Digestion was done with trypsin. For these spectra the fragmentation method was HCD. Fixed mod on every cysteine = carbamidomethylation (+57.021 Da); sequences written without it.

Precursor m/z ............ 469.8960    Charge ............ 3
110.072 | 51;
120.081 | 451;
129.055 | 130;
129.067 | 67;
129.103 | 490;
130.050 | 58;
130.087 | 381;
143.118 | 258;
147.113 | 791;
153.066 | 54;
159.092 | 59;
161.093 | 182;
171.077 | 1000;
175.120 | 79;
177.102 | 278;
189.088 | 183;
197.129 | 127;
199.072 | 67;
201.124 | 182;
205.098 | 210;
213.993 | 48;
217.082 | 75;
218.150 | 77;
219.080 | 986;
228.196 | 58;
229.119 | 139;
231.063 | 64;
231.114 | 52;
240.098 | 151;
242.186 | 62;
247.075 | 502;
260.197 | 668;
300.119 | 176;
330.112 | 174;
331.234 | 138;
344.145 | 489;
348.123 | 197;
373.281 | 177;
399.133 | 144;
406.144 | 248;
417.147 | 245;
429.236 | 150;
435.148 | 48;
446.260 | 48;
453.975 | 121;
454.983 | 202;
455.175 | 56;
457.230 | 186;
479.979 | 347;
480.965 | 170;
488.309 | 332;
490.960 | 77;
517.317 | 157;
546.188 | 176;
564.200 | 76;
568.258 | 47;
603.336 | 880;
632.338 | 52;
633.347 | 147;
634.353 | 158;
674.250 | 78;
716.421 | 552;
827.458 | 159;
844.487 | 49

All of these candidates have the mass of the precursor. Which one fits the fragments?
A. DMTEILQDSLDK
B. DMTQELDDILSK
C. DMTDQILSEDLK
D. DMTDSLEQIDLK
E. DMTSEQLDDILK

DMTSEQLDDILK, listed as E.

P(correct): 99%
Identified fragments: [(147.11, "y1"), (260.20, "y2"), (373.28, "y3"), (488.31, "y4"), (603.34, "y5"), (716.42, "y6"), (844.49, "y7"), (247.08, "b2"), (348.12, "b3"), (564.20, "b5"), (129.10, "y1-H2O"), (130.09, "y1-NH3"), (242.19, "y2-H2O"), (827.46, "y7-NH3"), (330.11, "b3-H2O"), (417.15, "b4-H2O"), (546.19, "b5-H2O"), (674.25, "b6-H2O"), (219.08, "a2"), (161.09, "internal TS-CO"), (171.08, "internal TS-H2O"), (189.09, "internal TS"), (199.07, "internal SE-H2O"), (201.12, "internal LD-CO"), (217.08, "internal SE"), (229.12, "internal LD"), (231.06, "internal DD"), (344.15, "internal LDD"), (457.23, "internal LDDI")]